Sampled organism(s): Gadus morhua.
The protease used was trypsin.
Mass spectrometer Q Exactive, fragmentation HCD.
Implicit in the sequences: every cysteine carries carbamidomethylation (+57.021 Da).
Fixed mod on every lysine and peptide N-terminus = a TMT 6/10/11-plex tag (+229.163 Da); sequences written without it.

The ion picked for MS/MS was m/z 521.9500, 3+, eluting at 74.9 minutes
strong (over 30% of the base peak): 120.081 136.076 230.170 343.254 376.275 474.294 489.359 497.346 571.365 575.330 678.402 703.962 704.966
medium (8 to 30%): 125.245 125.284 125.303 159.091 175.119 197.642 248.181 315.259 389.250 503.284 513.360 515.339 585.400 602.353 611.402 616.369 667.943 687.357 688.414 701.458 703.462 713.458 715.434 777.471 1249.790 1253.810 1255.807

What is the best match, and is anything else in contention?
LMQNCLWTLR - firm

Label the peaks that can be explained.
imm. W: 159.09
y(1): 175.12
tag ion: 230.17
a(1): 315.26
b(1): 343.25
y(3): 389.25
b(2): 474.29
y(4): 575.33
b(3): 602.35
y(5): 688.41

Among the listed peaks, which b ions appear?
b1, b2 and b3.

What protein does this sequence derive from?
Junction plakoglobin a (A0A8C5AFW9), residues 367 to 376; number of other genes with the same peptide: 5.

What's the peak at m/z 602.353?
The peak at m/z 602.353 is assigned to b(3), which represents the first 3 residues (LMQ), charge 1+.